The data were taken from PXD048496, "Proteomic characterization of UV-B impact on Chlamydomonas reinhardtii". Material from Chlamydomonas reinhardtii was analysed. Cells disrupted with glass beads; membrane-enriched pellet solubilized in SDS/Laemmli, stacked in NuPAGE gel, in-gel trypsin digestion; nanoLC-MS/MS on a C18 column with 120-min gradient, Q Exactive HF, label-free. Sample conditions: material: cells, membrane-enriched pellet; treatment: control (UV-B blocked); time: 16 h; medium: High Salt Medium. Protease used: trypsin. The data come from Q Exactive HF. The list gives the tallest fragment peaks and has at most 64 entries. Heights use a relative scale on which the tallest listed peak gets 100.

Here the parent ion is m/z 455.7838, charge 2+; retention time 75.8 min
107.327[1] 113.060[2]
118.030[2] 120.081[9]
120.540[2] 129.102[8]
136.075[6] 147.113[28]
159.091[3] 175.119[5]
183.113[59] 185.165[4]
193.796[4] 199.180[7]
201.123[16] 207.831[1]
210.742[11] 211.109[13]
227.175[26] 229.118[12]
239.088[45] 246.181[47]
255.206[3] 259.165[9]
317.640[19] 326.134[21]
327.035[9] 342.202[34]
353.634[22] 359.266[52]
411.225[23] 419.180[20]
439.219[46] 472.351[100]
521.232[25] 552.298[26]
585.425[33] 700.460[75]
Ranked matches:
1. [-17.0265]-QVDLLLVK, probability 0.99
Modified residues: cyclisation to pyroglutamate on the N-terminus | Monoisotopic mass: 909.5535 Da | Share of listed intensity explained: 76% | Backbone bonds with an ion: 6 of 7 | Organism: Chlamydomonas reinhardtii | Neutral mass: 909.553 Da | Stretches of unproven order: Q1-V2
Matched peaks: y1-18 (129.102); y1 (147.113); a2 (183.113); internal LL-28 (199.180); internal DL-28 (201.123); b2 (211.109); internal LL (227.175); internal DL (229.118); y2 (246.181); b3 (326.134); internal DLL (342.202); y3 (359.266); a4 (411.225); b4 (439.219); y4 (472.351); b5 (552.298); y5 (585.425); y6 (700.460)